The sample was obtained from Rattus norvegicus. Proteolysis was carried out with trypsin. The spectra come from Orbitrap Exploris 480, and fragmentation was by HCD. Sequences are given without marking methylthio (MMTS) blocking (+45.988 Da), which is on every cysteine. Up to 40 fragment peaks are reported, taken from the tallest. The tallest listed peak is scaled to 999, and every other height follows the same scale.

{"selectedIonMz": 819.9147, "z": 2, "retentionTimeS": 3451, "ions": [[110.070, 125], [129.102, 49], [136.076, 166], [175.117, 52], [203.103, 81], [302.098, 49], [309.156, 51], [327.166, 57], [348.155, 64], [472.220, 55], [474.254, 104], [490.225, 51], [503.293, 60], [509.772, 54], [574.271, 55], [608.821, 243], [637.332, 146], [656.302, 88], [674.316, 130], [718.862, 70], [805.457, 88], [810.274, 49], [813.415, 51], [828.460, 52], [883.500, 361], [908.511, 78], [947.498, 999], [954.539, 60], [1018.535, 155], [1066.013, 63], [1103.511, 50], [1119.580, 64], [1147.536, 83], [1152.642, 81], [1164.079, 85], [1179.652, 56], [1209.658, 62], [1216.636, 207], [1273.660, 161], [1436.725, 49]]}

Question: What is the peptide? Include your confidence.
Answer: TTYGPTAPSM[+15.9949]ISAAVR
Match confidence: very strong

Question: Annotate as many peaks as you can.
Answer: [(136.076, "Y immonium"), (175.117, "y1"), (203.103, "b2"), (327.166, "internal-GPTA"), (348.155, "b3-18"), (474.254, "y9^2"), (503.293, "y5"), (509.772, "y10^2"), (608.821, "y12^2"), (637.332, "y13^2"), (674.316, "b7-18"), (718.862, "y14^2"), (883.500, "y9-64"), (947.498, "y9"), (954.539, "y10-64"), (1018.535, "y10"), (1119.580, "y11"), (1152.642, "y12-64"), (1209.658, "y13-64"), (1216.636, "y12"), (1273.660, "y13"), (1436.725, "y14")]